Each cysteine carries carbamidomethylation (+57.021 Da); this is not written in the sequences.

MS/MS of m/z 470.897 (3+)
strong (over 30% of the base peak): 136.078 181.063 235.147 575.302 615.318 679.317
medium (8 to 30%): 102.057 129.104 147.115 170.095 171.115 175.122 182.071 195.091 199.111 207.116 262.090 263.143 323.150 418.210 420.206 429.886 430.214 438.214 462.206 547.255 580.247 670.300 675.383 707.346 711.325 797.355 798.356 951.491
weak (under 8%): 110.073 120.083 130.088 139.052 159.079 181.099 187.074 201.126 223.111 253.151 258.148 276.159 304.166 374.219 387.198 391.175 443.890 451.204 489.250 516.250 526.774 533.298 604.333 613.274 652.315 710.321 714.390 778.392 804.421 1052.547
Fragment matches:
147.115: y1
276.159: y2
533.298: y4
604.333: y5
675.383: y6
804.421: y7
951.491: y8
1052.547: y9
526.774: y9(2+)
575.302: y10(2+)
262.090: b2
129.104: y1-18
130.088: y1-17
258.148: y2-18
102.057: Imm-E
120.083: Imm-F
Putative peptide: NM(+15.99)PTFEAAKEEK, probability 90%
Modifications: oxidation on M2 | Explained intensity: 19% | Bonds covered: 9 of 11 | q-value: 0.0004 | Organism: Carnobacterium divergens | Neutral mass: 1409.669 Da

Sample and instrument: Experimental condition: material: bacterial cells; medium: meat simulation medium; time: exponential growth phase. Protease for the digest: trypsin. Mass spectrometer Q Exactive HF-X, fragmentation HCD.